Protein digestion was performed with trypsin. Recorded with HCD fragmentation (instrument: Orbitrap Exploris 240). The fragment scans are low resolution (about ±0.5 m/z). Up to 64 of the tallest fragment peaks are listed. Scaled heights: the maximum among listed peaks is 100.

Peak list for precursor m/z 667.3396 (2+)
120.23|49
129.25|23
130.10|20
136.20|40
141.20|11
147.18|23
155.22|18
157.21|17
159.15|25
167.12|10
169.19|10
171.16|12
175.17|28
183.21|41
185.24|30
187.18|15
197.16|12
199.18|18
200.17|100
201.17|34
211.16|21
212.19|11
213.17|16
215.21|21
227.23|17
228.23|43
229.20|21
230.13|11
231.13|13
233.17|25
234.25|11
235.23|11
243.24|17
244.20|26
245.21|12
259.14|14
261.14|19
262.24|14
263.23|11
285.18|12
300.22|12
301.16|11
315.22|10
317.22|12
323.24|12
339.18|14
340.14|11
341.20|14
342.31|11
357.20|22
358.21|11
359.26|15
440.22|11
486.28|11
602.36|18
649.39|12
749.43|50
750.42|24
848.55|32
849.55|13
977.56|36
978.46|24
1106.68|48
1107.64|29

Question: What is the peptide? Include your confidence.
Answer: NLEEVFNEAIR (prob. 99%)

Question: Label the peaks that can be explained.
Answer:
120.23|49 [F immonium]
129.25|23 [none]
130.10|20 [none]
136.20|40 [none]
141.20|11 [none]
147.18|23 [none]
155.22|18 [none]
157.21|17 [y1-H2O]
159.15|25 [none]
167.12|10 [none]
169.19|10 [none]
171.16|12 [none]
175.17|28 [y1]
183.21|41 [none]
185.24|30 [none]
187.18|15 [none]
197.16|12 [none]
199.18|18 [none]
200.17|100 [a2]
201.17|34 [none]
211.16|21 [b2-NH3]
212.19|11 [none]
213.17|16 [none]
215.21|21 [none]
227.23|17 [none]
228.23|43 [b2]
229.20|21 [none]
230.13|11 [none]
231.13|13 [none]
233.17|25 [none]
234.25|11 [none]
235.23|11 [none]
243.24|17 [none]
244.20|26 [none]
245.21|12 [none]
259.14|14 [none]
261.14|19 [none]
262.24|14 [none]
263.23|11 [none]
285.18|12 [none]
300.22|12 [none]
301.16|11 [none]
315.22|10 [none]
317.22|12 [none]
323.24|12 [none]
339.18|14 [b3-H2O]
340.14|11 [none]
341.20|14 [y3-H2O]
342.31|11 [none]
357.20|22 [b3]
358.21|11 [none]
359.26|15 [y3]
440.22|11 [none]
486.28|11 [b4]
602.36|18 [y5]
649.39|12 [none]
749.43|50 [y6]
750.42|24 [y6 isotope]
848.55|32 [y7]
849.55|13 [y7 isotope]
977.56|36 [y8]
978.46|24 [y8 isotope]
1106.68|48 [y9]
1107.64|29 [y9 isotope]